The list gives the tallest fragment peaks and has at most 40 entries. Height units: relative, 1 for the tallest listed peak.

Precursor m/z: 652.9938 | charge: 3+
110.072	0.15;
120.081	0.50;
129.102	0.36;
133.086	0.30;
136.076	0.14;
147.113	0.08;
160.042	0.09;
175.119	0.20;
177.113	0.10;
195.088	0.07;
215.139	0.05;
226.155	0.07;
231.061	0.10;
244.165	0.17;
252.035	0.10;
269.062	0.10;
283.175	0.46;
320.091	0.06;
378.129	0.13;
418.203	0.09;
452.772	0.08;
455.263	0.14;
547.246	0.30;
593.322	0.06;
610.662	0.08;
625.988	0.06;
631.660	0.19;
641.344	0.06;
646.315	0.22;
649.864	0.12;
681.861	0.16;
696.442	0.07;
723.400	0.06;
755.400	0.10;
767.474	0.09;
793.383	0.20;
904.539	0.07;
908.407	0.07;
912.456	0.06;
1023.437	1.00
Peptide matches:
* DGM[Oxidation]KFPDM[Oxidation]VHALKPNPK 99%
Modifications: oxidation on M3 and oxidation on M8 | Theoretical neutral mass: 1955.9597 Da | Precursor error: -0.1 ppm | Explained intensity: 39% | Backbone bonds with an ion: 9 of 16 | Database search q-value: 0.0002 | Order not shown by the fragments: D1-M3, P6-V9, L12-K13, P14-N15
Assigned peaks:
110.072	0.15 [Imm-H];
120.081	0.50 [Imm-F];
129.102	0.36 [y1-H2O];
133.086	0.30 [?];
136.076	0.14 [?];
147.113	0.08 [y1];
160.042	0.09 [?];
175.119	0.20 [?];
177.113	0.10 [?];
195.088	0.07 [?];
215.139	0.05 [?];
226.155	0.07 [y2-H2O];
231.061	0.10 [?];
244.165	0.17 [y2];
252.035	0.10 [?];
269.062	0.10 [?];
283.175	0.46 [?];
320.091	0.06 [b3];
378.129	0.13 [?];
418.203	0.09 [?];
452.772	0.08 [y8²⁺];
455.263	0.14 [y4];
547.246	0.30 [?];
593.322	0.06 [?];
610.662	0.08 [?];
625.988	0.06 [?];
631.660	0.19 [p-CH4SO³⁺];
641.344	0.06 [?];
646.315	0.22 [?];
649.864	0.12 [y12-CH4SO²⁺];
681.861	0.16 [y12²⁺];
696.442	0.07 [y6];
723.400	0.06 [y13-CH4SO²⁺];
755.400	0.10 [y13²⁺];
767.474	0.09 [y7];
793.383	0.20 [?];
904.539	0.07 [y8];
908.407	0.07 [?];
912.456	0.06 [y16-H2O²⁺];
1023.437	1.00 [?]

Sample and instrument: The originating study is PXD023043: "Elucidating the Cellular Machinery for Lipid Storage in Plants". Biological source: Nicotiana benthamiana. Leaf lysate GFP-Trap affinity capture, SDS elution, stacking-gel concentration, reduction/alkylation, in-gel trypsin digestion; nanoLC (EASY-nLC 1000, PepMap C18) MS/MS on Q Exactive. Sample conditions: material: leaf GFP affinity capture eluate; extract: GFP-Trap pull-down, in-gel trypsin digest. Enzymatic digestion was performed using trypsin. The instrument was Q Exactive.